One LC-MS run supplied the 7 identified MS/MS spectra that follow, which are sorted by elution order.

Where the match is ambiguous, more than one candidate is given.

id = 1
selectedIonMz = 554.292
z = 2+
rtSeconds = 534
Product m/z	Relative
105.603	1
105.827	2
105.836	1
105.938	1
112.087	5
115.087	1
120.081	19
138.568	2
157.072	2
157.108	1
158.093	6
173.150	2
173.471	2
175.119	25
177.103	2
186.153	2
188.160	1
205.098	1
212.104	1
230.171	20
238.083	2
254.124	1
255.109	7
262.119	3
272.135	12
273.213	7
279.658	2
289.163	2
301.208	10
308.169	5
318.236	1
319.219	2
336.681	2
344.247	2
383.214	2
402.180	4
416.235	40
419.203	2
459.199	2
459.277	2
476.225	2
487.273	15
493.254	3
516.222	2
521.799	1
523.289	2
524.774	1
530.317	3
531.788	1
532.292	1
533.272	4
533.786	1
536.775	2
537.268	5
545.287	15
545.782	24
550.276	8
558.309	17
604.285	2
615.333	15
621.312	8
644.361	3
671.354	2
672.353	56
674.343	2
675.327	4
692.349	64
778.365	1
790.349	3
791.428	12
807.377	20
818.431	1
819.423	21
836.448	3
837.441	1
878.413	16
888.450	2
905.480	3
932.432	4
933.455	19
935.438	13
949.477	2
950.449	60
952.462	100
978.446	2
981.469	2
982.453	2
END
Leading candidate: (tmt)-ADAAGGFNR
Certainty: near certain, 99%
Competing matches: none found
PTMs: a TMT 6/10/11-plex tag on the N-terminus
Intensity explained: 60%
Observed mass: 1106.569 Da
Ions assigned:
112.087: imm R-NH3
120.081: imm F
157.108: y1-H2O+
158.093: y1-NH3+
175.119: y1+
177.103: internal GF-CO
205.098: internal GF
230.171: tag ion
262.119: internal FN
272.135: y2-NH3+
273.213: a1+
289.163: y2+
301.208: b1+
416.235: b2+
419.203: y3-NH3+
459.277: a3+
476.225: y4-NH3+
487.273: b3+
493.254: y4+
530.317: a4+
545.287: precursor-H2O++
545.782: precursor-NH3++
550.276: y5+
558.309: b4+
604.285: y6-NH3+
615.333: b5+
621.312: y6+
644.361: a6+
672.353: b6+
675.327: y7-NH3+
692.349: y7+
790.349: y8-NH3+
791.428: a7+
807.377: y8+
819.423: b7+

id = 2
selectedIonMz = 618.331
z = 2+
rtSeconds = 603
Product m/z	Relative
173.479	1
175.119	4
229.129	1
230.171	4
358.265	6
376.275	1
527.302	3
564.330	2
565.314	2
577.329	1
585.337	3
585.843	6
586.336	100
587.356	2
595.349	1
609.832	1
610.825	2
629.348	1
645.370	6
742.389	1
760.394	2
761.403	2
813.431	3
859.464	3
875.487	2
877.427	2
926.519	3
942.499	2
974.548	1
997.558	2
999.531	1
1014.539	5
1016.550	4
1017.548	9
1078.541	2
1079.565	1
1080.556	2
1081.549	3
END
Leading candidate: (tmt)-M(ox)VDNTALAR
Certainty: very likely, 90%
Competing matches: none found
PTMs: a TMT 6/10/11-plex tag on the N-terminus and oxidation on M1
Intensity explained: 68%
Observed mass: 1234.647 Da
Ions assigned:
175.119: y1+
229.129: y2-NH3+
230.171: tag ion
527.302: b3-CH4SO+
586.336: precursor-CH4SO++
645.370: y6+
742.389: y7-H2O+
760.394: y7+
813.431: b6-CH4SO+
859.464: y8+
877.427: b6+
926.519: b7-CH4SO+
997.558: b8-CH4SO+

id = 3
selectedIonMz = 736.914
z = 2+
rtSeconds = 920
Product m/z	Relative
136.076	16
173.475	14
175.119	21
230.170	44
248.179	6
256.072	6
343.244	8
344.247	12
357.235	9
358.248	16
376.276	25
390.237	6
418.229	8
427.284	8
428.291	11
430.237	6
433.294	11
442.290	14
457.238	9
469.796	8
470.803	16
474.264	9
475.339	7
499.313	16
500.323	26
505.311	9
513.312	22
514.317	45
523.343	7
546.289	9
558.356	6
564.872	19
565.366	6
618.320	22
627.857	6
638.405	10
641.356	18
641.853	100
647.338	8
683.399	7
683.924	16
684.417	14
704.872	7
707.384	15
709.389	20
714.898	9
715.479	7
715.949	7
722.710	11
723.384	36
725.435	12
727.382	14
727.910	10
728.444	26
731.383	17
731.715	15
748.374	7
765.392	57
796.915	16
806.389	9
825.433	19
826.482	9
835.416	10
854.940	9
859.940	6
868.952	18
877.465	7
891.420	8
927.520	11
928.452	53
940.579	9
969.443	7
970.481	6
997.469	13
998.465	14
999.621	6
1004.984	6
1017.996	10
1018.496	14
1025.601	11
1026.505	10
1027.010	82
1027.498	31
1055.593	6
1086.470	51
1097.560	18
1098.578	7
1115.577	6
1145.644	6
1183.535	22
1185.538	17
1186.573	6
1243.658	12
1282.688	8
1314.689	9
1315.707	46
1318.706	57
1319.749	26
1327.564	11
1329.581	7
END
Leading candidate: (tmt)-GMQTTSYVK(tmt)
Certainty: very likely, 90%
Competing matches: none found
PTMs: a TMT 6/10/11-plex tag on the N-terminus and a TMT 6/10/11-plex tag on K9
Intensity explained: 14%
Observed mass: 1471.813 Da
Ions assigned:
136.076: imm Y
230.170: tag ion
376.276: y1+
390.237: a2+
418.229: b2+
475.339: y2+
546.289: b3+
638.405: y3+
647.338: b4+
725.435: y4+
727.910: precursor-H2O++
748.374: b5+
826.482: y5+
835.416: b6+
927.520: y6+
970.481: a7+
998.465: b7+
1055.593: y7+
1097.560: b8+

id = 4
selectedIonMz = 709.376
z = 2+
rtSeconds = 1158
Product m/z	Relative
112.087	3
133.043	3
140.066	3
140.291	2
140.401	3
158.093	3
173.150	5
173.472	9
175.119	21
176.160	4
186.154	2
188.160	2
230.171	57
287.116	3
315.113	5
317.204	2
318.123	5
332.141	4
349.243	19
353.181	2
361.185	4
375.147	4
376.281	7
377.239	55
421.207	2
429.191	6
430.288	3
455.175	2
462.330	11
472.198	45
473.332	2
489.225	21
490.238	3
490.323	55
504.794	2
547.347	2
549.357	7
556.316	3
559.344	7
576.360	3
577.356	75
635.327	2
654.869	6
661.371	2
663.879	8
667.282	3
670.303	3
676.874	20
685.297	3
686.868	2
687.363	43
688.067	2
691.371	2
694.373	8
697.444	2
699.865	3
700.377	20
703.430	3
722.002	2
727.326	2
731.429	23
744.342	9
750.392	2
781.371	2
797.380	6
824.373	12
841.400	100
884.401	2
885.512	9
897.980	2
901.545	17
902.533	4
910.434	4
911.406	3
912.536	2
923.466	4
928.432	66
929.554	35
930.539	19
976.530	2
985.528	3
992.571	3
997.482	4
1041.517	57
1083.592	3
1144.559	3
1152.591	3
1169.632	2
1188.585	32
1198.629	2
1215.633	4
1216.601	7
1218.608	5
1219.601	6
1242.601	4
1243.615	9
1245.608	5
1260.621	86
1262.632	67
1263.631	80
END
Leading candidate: (tmt)-FLSPGPTPGC(cam)R
Certainty: near certain, 99%
Competing matches: none found
PTMs: a TMT 6/10/11-plex tag on the N-terminus and carbamidomethylation on C10
Intensity explained: 53%
Observed mass: 1416.737 Da
Ions assigned:
112.087: imm R-NH3
133.043: imm C(cam)
158.093: y1-NH3+
175.119: y1+
230.171: tag ion
315.113: internal PGC(cam)
318.123: y2-NH3+
349.243: a1+
353.181: internal PGPT
375.147: y3-NH3+
377.239: b1+
421.207: y8++
462.330: a2+
472.198: y4-NH3+
489.225: y4+
490.323: b2+
549.357: a3+
559.344: b3-H2O+
577.356: b3+
670.303: y6-NH3+
700.377: precursor-H2O++
727.326: y7-NH3+
731.429: b5+
744.342: y7+
824.373: y8-NH3+
841.400: y8+
911.406: y9-NH3+
928.432: y9+
1041.517: y10+

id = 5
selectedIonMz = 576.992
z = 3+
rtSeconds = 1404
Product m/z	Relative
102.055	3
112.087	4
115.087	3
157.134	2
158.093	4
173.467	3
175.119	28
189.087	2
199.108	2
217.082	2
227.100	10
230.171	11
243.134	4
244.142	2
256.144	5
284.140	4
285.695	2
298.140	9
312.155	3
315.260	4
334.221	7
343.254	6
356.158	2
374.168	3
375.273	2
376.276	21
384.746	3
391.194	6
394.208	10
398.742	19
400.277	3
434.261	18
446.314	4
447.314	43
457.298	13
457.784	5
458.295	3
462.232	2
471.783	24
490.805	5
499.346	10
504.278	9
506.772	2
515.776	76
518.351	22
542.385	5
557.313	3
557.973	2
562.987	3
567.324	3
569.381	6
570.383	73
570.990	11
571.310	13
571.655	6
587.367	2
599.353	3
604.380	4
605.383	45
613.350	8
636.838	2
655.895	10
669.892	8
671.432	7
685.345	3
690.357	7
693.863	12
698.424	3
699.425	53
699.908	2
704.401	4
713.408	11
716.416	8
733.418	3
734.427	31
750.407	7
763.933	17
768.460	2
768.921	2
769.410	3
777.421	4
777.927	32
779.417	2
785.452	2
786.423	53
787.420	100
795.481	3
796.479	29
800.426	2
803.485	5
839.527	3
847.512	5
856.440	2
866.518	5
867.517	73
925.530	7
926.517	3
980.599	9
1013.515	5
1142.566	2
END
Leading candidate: (tmt)-INLESRPWISER
Certainty: near certain, 99%
Competing matches: none found
PTMs: a TMT 6/10/11-plex tag on the N-terminus
Intensity explained: 41%
Observed mass: 1727.954 Da
Ions assigned:
102.055: imm E
112.087: imm R-NH3
158.093: y1-NH3+
175.119: y1+
189.087: internal ES-CO
217.082: internal ES
230.171: tag ion
243.134: internal LE
244.142: internal SR
256.144: internal PW-CO
284.140: internal PW
315.260: a1+
343.254: b1+
374.168: y3-NH3+
391.194: y3+
394.208: y6++
457.298: b2+
471.783: b6++
504.278: y4+
506.772: y8-H2O++
515.776: y8++
542.385: a3+
570.383: b3+
570.990: precursor-H2O+++
613.350: b8++
636.838: y10++
669.892: b9++
671.432: a4+
685.345: y11-NH3++
690.357: y5+
693.863: y11++
699.425: b4+
704.401: b10-H2O++
713.408: b10++
768.921: b11-H2O++
777.927: b11++
925.530: b6-NH3+
1013.515: y8-NH3+
1142.566: y9-NH3+

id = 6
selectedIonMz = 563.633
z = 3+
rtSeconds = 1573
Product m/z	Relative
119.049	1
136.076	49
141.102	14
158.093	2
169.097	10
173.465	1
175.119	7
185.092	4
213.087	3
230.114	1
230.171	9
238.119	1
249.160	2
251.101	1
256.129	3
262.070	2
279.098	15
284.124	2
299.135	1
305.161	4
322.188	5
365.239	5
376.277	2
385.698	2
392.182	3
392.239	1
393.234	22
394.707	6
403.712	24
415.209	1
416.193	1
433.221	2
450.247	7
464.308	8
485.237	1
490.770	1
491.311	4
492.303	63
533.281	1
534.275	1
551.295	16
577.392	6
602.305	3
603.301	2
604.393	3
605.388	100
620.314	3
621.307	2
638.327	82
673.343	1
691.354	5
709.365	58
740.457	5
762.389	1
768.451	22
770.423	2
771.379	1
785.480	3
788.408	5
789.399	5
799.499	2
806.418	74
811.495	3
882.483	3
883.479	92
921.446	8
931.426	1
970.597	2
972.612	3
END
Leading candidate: (tmt)-YVLYDPASTQFR
Certainty: near certain, 99%
Competing matches: none found
PTMs: a TMT 6/10/11-plex tag on the N-terminus
Intensity explained: 93%
Observed mass: 1687.877 Da
Ions assigned:
136.076: imm Y
141.102: internal PA-CO
158.093: y1-NH3+
169.097: internal PA
175.119: y1+
185.092: internal DP-CO
213.087: internal DP
230.114: internal TQ
230.171: tag ion
238.119: internal PAS-H2O
251.101: internal YD-CO
256.129: internal PAS
279.098: internal YD
284.124: internal DPA
305.161: y2-NH3+
322.188: y2+
365.239: a1+
392.182: internal LYD
393.234: b1+
394.707: y7-H2O++
403.712: y7++
433.221: y3-NH3+
450.247: y3+
464.308: a2+
485.237: internal PASTQ
492.303: b2+
533.281: y4-H2O+
551.295: y4+
577.392: a3+
605.388: b3+
620.314: y5-H2O+
638.327: y5+
691.354: y6-H2O+
709.365: y6+
740.457: a4+
768.451: b4+
788.408: y7-H2O+
806.418: y7+
883.479: b5+
921.446: y8+

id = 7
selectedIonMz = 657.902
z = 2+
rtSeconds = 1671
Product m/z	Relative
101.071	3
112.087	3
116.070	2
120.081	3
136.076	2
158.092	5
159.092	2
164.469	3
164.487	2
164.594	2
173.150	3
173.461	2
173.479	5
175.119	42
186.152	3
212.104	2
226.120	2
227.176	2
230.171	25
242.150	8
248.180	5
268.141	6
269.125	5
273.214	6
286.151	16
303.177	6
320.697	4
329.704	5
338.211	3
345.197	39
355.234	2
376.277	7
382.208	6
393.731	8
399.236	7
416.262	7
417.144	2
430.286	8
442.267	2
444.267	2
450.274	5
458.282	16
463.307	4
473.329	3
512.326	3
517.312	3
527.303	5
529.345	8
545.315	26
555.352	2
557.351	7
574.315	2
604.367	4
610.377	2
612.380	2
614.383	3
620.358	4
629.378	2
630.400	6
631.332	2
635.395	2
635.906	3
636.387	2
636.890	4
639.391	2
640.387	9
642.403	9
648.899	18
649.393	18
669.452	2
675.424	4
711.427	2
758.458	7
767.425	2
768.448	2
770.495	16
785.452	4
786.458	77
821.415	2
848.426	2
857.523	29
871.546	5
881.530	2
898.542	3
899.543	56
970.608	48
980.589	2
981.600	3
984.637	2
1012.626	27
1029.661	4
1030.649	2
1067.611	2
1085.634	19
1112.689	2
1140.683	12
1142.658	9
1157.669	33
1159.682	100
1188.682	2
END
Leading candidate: (tmt)-DLSLQLLQR
Certainty: near certain, 99%
Competing matches: none found
PTMs: a TMT 6/10/11-plex tag on the N-terminus
Intensity explained: 61%
Observed mass: 1313.789 Da
Ions assigned:
101.071: imm Q
112.087: imm R-NH3
158.092: y1-NH3+
175.119: y1+
227.176: internal LL
230.171: tag ion
242.150: internal LQ
286.151: y2-NH3+
303.177: y2+
320.697: y5-NH3++
345.197: b1+
355.234: internal LQL
399.236: y3-NH3+
416.262: y3+
430.286: a2+
442.267: internal LSLQ
458.282: b2+
512.326: y4-NH3+
527.303: b3-H2O+
529.345: y4+
545.315: b3+
640.387: b4-H2O+
648.899: precursor-H2O++
649.393: precursor-NH3++
758.458: a5+
768.448: b5-H2O+
770.495: y6+
786.458: b5+
857.523: y7+
871.546: a6+
881.530: b6-H2O+
899.543: b6+
970.608: y8+
984.637: a7+
1012.626: b7+
1112.689: a8+
1140.683: b8+

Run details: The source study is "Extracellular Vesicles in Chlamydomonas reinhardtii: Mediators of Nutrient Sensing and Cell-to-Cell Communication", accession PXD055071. The sample under study is from Chlamydomonas reinhardtii. Conditions of this sample: material: extracellular vesicles from culture medium. Digestion: trypsin. How were the spectra acquired? On Orbitrap Fusion, using HCD.